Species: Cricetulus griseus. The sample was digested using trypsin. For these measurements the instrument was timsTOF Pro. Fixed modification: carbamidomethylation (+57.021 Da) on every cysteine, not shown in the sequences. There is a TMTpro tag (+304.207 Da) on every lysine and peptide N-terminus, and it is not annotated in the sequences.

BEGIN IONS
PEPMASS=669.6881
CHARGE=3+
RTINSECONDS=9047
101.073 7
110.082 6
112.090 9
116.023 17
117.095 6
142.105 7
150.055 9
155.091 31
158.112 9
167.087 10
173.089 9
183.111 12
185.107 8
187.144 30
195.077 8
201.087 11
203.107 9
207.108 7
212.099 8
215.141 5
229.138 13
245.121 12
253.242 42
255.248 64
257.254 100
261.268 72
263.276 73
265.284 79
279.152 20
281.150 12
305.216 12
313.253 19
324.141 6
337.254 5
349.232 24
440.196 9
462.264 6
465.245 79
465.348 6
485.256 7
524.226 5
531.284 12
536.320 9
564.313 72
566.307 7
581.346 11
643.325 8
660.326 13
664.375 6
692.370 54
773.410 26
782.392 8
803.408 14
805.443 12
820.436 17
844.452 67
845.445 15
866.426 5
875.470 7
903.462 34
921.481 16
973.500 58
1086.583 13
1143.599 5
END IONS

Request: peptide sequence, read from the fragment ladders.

At charge 3+, a precursor m/z of 669.6881 gives a neutral mass of 2006.042 Da.

y series | from C-terminus | start H2O + H+ (19.018):
y(n) 531.284: +512.266 = residues left unassigned
y(n) 660.326: +129.042 = E
y(n) 773.410: +113.084 = L/I
y(n) 844.452: +71.042 = A
y(n) 973.500: +129.048 = E
y(n) 1086.583: +113.083 = L/I
Gap from the last y ion to MH+: 920.47 = residues left unassigned

b ladder as read from the N-terminus, with a proton (1.007) as the base:
b1 465.245: +464.238 = C(+57.02) with the terminal +304.21
b2 564.313: +99.068 = V
b3 692.370: +128.057 = Q
b4 820.436: +128.066 = Q
b5 921.481: +101.045 = T

What the steps support is CVQQTLEALE[gap 512.266]; they leave the rest open. Leu and Ile weigh the same, so both are written L.

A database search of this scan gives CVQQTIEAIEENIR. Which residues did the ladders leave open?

Gap 512.266 -> ENIR (512.271)
Its calculated mass is 2006.043 Da, and the precursor gives 2006.042.

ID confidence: 99%
Ions assigned: 531.284 = y(4); 660.326 = y(5); 773.410 = y(6); 844.452 = y(7); 973.500 = y(8); 1086.583 = y(9); 465.245 = b(1); 564.313 = b(2); 692.370 = b(3); 820.436 = b(4); 921.481 = b(5); 803.408 = b(4)-NH3; 903.462 = b(5)-H2O; 536.320 = a(2); 664.375 = a(3); 305.216 = whole tag